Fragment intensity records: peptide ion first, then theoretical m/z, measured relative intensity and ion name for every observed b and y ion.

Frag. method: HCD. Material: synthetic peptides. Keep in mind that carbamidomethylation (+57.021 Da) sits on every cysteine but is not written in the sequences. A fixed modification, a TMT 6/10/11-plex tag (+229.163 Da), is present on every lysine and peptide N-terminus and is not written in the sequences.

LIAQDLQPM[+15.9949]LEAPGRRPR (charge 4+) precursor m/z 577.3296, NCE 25
• Peak: 405.246 / 2 <y7^2+>
• Peak: 432.572 / 34 <y11^3+>
• Peak: 456.338 / 8 <b2>
• Peak: 469.768 / 1 <y8^2+>
• Peak: 512.952 / 1 <y13^3+>
• Peak: 526.310 / 2 <y9^2+>
• Peak: 527.375 / 8 <b3>
• Peak: 599.827 / 2 <y10^2+>
• Peak: 648.354 / 100 <y11^2+>
• Peak: 655.434 / 6 <b4>
• Peak: 712.383 / 15 <y12^2+>
• Peak: 768.925 / 2 <y13^2+>
• Peak: 770.461 / 39 <b5>
• Peak: 826.438 / 3 <y14^2+>
• Peak: 883.545 / 13 <b6>
• Peak: 1011.604 / 10 <b7>

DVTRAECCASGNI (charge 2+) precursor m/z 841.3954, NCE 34
• Peak: 132.102 / 4 <y1>
• Peak: 246.145 / 11 <y2>
• Peak: 303.166 / 3 <y3>
• Peak: 345.197 / 51 <b1>
• Peak: 390.198 / 3 <y4>
• Peak: 444.266 / 9 <b2>
• Peak: 451.251 / 16 <b6^2+>
• Peak: 531.266 / 9 <b7^2+>
• Peak: 545.313 / 7 <b3>
• Peak: 611.281 / 28 <b8^2+>
• Peak: 646.800 / 28 <b9^2+>
• Peak: 690.316 / 35 <b10^2+>
• Peak: 701.414 / 6 <b4>
• Peak: 718.827 / 36 <b11^2+>
• Peak: 772.451 / 2 <b5>
• Peak: 775.848 / 100 <b12^2+>
• Peak: 901.494 / 8 <b6>
• Peak: 1061.525 / 2 <b7>
• Peak: 1221.555 / 3 <b8>
• Peak: 1238.525 / 7 <y11>
• Peak: 1292.593 / 7 <b9>
• Peak: 1337.594 / 20 <y12>
• Peak: 1379.625 / 5 <b10>
• Peak: 1436.646 / 7 <b11>

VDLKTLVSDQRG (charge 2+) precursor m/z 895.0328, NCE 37
• Peak: 232.140 / 2 <y2>
• Peak: 329.239 / 8 <b1>
• Peak: 360.199 / 100 <y3>
• Peak: 444.266 / 19 <b2>
• Peak: 557.350 / 4 <b3>
• Peak: 562.258 / 6 <y5>
• Peak: 564.873 / 6 <b6^2+>
• Peak: 614.407 / 5 <b7^2+>
• Peak: 661.326 / 3 <y6>
• Peak: 673.404 / 27 <y10^2+>
• Peak: 715.437 / 9 <b9^2+>
• Peak: 730.917 / 5 <y11^2+>
• Peak: 774.410 / 3 <y7>
• Peak: 779.466 / 3 <b10^2+>
• Peak: 857.517 / 5 <b11^2+>
• Peak: 875.458 / 5 <y8>
• Peak: 914.608 / 4 <b4>
• Peak: 1128.739 / 5 <b6>
• Peak: 1232.716 / 3 <y9>
• Peak: 1345.800 / 4 <y10>
• Peak: 1429.867 / 15 <b9>

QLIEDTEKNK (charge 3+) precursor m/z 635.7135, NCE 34
• Peak: 358.229 / 32 <b1>
• Peak: 376.276 / 14 <y1>
• Peak: 424.292 / 26 <y3^2+>
• Peak: 471.313 / 19 <b2>
• Peak: 488.813 / 5 <y4^2+>
• Peak: 490.319 / 9 <y2>
• Peak: 539.337 / 100 <y5^2+>
• Peak: 584.397 / 12 <b3>
• Peak: 596.851 / 18 <y6^2+>
• Peak: 661.372 / 17 <y7^2+>
• Peak: 708.411 / 7 <b8^2+>
• Peak: 713.440 / 7 <b4>
• Peak: 717.914 / 20 <y8^2+>
• Peak: 765.432 / 6 <b9^2+>
• Peak: 774.456 / 37 <y9^2+>
• Peak: 828.466 / 34 <b5>
• Peak: 1058.557 / 3 <b7>

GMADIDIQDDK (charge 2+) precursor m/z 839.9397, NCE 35
• Peak: 287.192 / 19 <b1>
• Peak: 376.276 / 100 <y1>
• Peak: 418.232 / 28 <b2>
• Peak: 489.269 / 15 <b3>
• Peak: 491.303 / 37 <y2>
• Peak: 604.296 / 85 <b4>
• Peak: 606.330 / 15 <y3>
• Peak: 717.380 / 18 <b5>
• Peak: 734.388 / 17 <y4>
• Peak: 832.407 / 77 <b6>
• Peak: 847.472 / 30 <y5>
• Peak: 945.491 / 15 <b7>
• Peak: 962.499 / 11 <y6>
• Peak: 1075.583 / 14 <y7>
• Peak: 1188.577 / 14 <b9>
• Peak: 1303.604 / 8 <b10>